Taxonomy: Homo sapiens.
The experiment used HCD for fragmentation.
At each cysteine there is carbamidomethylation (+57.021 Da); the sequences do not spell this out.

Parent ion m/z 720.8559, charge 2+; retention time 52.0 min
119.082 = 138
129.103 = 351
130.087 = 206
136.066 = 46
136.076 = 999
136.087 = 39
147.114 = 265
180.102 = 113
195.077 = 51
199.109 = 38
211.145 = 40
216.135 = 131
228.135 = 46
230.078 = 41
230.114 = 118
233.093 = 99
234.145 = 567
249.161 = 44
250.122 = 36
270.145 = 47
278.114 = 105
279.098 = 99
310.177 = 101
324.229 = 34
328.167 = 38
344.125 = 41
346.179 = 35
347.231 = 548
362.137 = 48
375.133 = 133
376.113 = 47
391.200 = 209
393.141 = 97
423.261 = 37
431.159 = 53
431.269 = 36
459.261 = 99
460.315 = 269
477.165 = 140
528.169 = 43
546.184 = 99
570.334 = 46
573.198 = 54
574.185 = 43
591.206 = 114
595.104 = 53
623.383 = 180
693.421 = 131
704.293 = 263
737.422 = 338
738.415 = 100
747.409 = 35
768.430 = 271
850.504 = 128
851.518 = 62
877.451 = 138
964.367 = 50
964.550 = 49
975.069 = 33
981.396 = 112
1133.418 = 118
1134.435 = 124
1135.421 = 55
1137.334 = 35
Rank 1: [-17.0265]-QSYDNLNYILSK [very strong]
Monoisotopic mass: 1439.6933 Da
Mass error: +2.8 ppm
Source protein: 3 beta-hydroxysteroid dehydrogenase/Delta 5-->4-isomerase type 2 (HSD3B2, P26439)
Residues: 262-273
Precursor neutral mass: 1439.697 Da
Ions assigned: y1-H2O 129.103 | y1-NH3 130.087 | immonium Y 136.076 | y1 147.114 | y2-H2O 216.135 | internal NL 228.135 | internal DN 230.078 | y2 234.145 | internal NY-CO 250.122 | internal NY 278.114 | internal YD 279.098 | b3-H2O 344.125 | y3 347.231 | b3 362.137 | internal LNY 391.200 | internal YDN 393.141 | y4 460.315 | b4 477.165 | b5-H2O 573.198 | b5-NH3 574.185 | b5 591.206 | y5 623.383 | b6 704.293 | y6 737.422 | y7 850.504 | b8-NH3 964.367 | y8 964.550 | b8 981.396